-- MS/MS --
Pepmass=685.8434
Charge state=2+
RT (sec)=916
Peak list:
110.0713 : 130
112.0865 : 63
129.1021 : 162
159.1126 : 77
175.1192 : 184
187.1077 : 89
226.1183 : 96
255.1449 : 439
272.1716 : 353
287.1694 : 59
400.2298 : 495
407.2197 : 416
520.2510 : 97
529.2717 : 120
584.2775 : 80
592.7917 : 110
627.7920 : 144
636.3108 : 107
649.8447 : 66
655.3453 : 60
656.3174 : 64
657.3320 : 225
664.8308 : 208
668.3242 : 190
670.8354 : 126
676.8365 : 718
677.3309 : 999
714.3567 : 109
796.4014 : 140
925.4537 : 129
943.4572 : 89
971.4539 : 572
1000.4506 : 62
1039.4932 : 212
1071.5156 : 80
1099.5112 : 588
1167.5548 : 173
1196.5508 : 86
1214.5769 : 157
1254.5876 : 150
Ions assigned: [(112.09, "imm R-NH3"), (159.11, "a2"), (175.12, "y1"), (187.11, "b2"), (226.12, "b3-H2O"), (255.14, "y2-NH3"), (272.17, "y2"), (400.23, "y3"), (407.22, "y6^2"), (520.25, "y8-NH3^2"), (529.27, "y4"), (584.28, "y10-NH3^2"), (592.79, "y10^2"), (627.79, "y11-NH3^2"), (636.31, "y11^2"), (657.33, "y5"), (676.84, "precursor-H2O^2"), (677.33, "precursor-NH3^2"), (714.36, "b7"), (796.40, "y6-NH3"), (925.45, "y7-NH3"), (943.46, "a9"), (971.45, "b9"), (1039.49, "y8-NH3"), (1071.52, "a10"), (1099.51, "b10"), (1167.55, "y10-NH3"), (1254.59, "y11-NH3")]
Shortlist: {"VSGANERQEQPR": "99%"}
Formula: C54H91N21O21 | Precursor mass error: +1.8 ppm | Intensity explained: 84% | Bonds covered: 8 of 11 | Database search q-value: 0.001 | Protein: RNP-1 like RNA-binding protein (Amuc_0967, B2UQR4) | Residues: 172-183 | Cleavage: one end was not made by the enzyme | Residues whose order the peaks leave open: G3-E6

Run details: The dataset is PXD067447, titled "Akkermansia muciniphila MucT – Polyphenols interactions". The sample is from Akkermansia muciniphila ATCC BAA-835. Protease: trypsin. The instrument in this experiment was Orbitrap Exploris 480; ions were fragmented by HCD.